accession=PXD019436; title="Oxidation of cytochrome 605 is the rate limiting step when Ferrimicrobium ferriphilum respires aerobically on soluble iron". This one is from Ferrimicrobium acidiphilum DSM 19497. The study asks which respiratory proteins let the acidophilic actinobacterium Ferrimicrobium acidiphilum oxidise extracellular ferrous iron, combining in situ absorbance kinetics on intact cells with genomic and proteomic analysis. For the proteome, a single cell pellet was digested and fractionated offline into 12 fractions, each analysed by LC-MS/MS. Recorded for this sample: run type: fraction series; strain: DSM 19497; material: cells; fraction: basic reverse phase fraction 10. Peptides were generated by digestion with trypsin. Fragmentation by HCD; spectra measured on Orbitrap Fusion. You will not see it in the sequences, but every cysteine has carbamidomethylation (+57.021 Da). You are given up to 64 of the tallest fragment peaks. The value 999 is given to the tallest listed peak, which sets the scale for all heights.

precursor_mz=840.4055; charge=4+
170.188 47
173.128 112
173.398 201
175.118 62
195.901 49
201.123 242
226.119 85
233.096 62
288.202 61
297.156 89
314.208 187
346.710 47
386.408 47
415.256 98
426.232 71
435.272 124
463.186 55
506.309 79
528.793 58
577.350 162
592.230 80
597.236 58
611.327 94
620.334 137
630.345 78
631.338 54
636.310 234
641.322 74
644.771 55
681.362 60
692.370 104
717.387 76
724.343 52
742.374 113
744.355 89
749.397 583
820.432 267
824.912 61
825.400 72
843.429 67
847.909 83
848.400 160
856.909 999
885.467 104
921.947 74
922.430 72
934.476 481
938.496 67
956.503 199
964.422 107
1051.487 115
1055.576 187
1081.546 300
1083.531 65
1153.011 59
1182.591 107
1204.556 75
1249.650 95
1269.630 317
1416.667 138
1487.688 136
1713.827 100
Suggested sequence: SLITSGASPAAVTTMEEPQAM[Oxidation]STFNAGDAAFLR
Probability: 99%
Other candidates: none close
PTMs: oxidation on M21
Monoisotopic mass: 3357.5857 Da
Precursor mass error: +2.1 ppm
Intensity explained: 72%
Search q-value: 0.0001
Species: Ferrimicrobium acidiphilum
Stretches of unproven order: S1-L2, S5-A7, P9-A10, M15-E17, P18-Q19
Peaks accounted for:
* 856.909 = y16^2
* 749.397 = y7
* 934.476 = y9
* 1269.630 = y12
* 1081.546 = y10
* 820.432 = y8
* 201.123 = b2
* 956.503 = b11
* 314.208 = b3
* 1055.576 = b12
* 577.350 = y5
* 848.400 = y16-NH3^2
* 1416.667 = y13
* 1487.688 = y14
* 435.272 = y3
* 1051.487 = y19^2
* 173.128 = a2
* 1182.591 = y11
* 692.370 = y6
* 885.467 = b10
* 415.256 = b4
* 297.156 = internal-PQA
* 744.355 = y14^2
* 226.119 = internal-PQ
* 847.909 = y16-H2O^2
* 506.309 = y4
* 630.345 = b7
* 717.387 = b8
* 938.496 = b11-H2O
* 233.096 = internal-TM
* 175.118 = y1
* 288.202 = y2
* 824.912 = y16-CH4SO^2
* 463.186 = internal-TTME